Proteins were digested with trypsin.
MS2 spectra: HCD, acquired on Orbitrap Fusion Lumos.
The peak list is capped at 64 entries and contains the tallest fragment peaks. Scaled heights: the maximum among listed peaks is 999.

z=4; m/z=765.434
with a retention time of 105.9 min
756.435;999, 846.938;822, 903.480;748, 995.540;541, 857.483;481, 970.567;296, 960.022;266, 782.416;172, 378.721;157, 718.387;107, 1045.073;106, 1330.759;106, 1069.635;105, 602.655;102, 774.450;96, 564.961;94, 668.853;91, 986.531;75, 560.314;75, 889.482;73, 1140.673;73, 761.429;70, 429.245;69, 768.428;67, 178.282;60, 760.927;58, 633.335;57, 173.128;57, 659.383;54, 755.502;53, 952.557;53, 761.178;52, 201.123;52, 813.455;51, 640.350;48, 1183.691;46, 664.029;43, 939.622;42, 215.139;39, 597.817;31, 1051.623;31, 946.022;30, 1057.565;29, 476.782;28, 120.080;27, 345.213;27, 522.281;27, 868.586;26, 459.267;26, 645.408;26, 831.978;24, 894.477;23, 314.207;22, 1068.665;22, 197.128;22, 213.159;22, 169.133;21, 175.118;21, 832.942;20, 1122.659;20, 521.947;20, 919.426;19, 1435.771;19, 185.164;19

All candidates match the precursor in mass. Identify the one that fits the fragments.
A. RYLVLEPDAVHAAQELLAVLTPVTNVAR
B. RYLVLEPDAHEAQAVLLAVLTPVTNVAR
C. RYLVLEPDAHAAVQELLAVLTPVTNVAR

C = RYLVLEPDAHAAVQELLAVLTPVTNVAR. Matched b and y ion counts: 29 for A, 26 for B and 32 for C.

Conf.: high, 99%
Peak identities: {"169.13": "internal-PV-28", "173.13": "internal-VT-28", "175.12": "y1", "185.16": "internal-LV-28", "197.13": "internal-PV", "201.12": "internal-VT", "213.16": "internal-LV", "215.14": "internal-LT", "314.21": "internal-VLT", "378.72": "y7^2", "429.25": "y8^2", "459.27": "y4", "476.78": "y9-18^2", "521.95": "b14^3", "522.28": "b14^3+i", "560.31": "y5", "564.96": "b15^3", "597.82": "b10^2", "602.66": "b16^3", "633.34": "b11^2", "640.35": "b17^3", "645.41": "b5", "659.38": "y6", "664.03": "b18^3", "668.85": "b12^2", "718.39": "b13^2", "756.44": "y7", "760.93": "precursor-18^4", "761.18": "precursor-17^4", "761.43": "precursor-17^4+i", "768.43": "b21^3", "774.45": "b6", "782.42": "b14^2", "846.94": "b15^2", "857.48": "y8", "894.48": "b16-18^2", "903.48": "b16^2", "952.56": "y9-18", "960.02": "b17^2", "970.57": "y9", "986.53": "b8", "995.54": "b18^2", "1045.07": "b19^2", "1051.62": "y10-18", "1057.57": "b9", "1069.64": "y10", "1122.66": "y11-18", "1140.67": "y11", "1435.77": "b13"}